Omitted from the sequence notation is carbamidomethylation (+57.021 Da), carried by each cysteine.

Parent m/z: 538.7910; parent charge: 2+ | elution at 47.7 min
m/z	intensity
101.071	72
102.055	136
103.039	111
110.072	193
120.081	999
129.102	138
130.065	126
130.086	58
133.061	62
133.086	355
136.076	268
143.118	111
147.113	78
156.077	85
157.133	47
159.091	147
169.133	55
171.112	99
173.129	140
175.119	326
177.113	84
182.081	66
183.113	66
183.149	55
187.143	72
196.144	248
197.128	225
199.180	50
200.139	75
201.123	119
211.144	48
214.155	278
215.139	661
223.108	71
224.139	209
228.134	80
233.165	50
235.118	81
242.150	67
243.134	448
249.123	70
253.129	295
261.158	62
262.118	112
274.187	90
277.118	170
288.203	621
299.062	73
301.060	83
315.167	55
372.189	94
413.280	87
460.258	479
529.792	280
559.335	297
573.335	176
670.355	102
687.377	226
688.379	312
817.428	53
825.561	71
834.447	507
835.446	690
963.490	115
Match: LEFNLGDLR (confident)
PTMs: none
Precursor neutral mass: 1075.567 Da
Residues the ladder does not order: L5-D7
Labelled peaks:
immonium F	120.081
a2	215.139
y2	288.203
y7	834.447
b2	243.134
y1	175.119
y6	687.377
y5	573.335
internal EF	277.118
immonium E	102.055
y8	963.490
internal FN	262.118
internal LG-CO	143.118
y6-NH3	670.355
internal LG	171.112
b3-H2O	372.189
internal NL	228.134
internal NL-CO	200.139
internal EF-CO	249.123

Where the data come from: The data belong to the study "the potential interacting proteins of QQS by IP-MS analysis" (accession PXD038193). Sampled organism(s): Arabidopsis thaliana. Sample conditions: material: anthers; time: flower stage 12-15; genotype: QQS overexpression (35S:QQS-Flag); extract: anti-FLAG immunoprecipitation. enzyme=trypsin. These are HCD spectra acquired on LTQ.